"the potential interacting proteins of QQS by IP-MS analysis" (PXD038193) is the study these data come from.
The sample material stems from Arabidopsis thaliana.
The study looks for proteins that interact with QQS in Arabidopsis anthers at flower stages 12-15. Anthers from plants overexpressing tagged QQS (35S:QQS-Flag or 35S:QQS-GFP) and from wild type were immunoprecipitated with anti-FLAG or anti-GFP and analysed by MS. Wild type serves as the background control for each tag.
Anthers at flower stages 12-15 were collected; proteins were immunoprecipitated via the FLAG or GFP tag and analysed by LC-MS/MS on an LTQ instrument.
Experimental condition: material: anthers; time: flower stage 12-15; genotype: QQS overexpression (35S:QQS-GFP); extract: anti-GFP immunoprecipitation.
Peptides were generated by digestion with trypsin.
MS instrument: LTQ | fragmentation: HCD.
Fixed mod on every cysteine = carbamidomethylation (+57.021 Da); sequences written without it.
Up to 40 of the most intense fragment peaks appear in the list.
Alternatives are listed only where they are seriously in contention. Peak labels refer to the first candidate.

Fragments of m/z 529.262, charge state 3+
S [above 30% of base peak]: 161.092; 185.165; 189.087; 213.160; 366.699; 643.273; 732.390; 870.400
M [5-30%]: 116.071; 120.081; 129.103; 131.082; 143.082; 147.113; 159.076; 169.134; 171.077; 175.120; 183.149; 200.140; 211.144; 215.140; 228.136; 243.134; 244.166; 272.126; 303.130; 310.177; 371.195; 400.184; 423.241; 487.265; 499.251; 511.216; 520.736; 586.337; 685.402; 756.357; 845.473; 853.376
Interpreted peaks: 129.103 y1-H2O; 131.082 a2; 147.113 y1; 159.076 b2; 244.166 a3
Top candidate: SAIELSTSDYDKEK [60%]; else anything else [40%]
Measured neutral mass: 1584.764 Da